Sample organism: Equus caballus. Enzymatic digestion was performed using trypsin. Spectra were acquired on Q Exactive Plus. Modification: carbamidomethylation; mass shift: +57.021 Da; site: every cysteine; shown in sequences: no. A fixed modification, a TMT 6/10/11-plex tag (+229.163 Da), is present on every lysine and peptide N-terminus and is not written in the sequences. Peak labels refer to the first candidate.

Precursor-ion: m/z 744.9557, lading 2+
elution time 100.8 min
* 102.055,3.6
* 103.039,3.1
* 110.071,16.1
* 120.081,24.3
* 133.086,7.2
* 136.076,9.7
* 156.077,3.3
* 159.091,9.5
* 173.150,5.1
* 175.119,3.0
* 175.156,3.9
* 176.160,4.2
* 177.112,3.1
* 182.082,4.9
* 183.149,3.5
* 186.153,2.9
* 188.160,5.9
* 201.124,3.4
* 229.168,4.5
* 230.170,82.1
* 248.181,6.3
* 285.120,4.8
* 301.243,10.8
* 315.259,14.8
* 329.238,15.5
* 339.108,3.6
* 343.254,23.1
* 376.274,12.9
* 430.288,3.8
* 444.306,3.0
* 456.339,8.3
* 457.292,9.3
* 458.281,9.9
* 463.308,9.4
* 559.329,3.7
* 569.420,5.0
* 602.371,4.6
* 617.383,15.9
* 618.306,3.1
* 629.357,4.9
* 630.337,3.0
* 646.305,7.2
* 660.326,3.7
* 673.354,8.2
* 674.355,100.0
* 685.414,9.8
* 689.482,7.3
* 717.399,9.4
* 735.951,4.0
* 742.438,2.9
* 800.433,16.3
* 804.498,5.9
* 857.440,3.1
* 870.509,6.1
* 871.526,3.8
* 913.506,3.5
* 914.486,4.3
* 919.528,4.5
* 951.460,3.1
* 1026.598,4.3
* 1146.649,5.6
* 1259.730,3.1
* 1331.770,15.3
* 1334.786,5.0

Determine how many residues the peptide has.
Peptide length = 9 residues.

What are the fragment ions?
230.170 cleaved tag, 315.259 a1, 343.254 b1, 376.274 y1, 457.292 b2, 463.308 y2, 685.414 b4, 689.482 y4, 735.951 precursor-H2O 2+, 800.433 b5, 804.498 y5, 913.506 b6, 919.528 y6, 1026.598 b7, 1146.649 y8

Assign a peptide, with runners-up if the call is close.
INIDDLLSK - 0.99

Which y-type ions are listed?
y1, y2, y4, y5, y6 and y8.

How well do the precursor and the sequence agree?
Theoretical m/z = 744.9555, thus error = +0.2 ppm.

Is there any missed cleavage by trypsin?
Missed cleavages: none.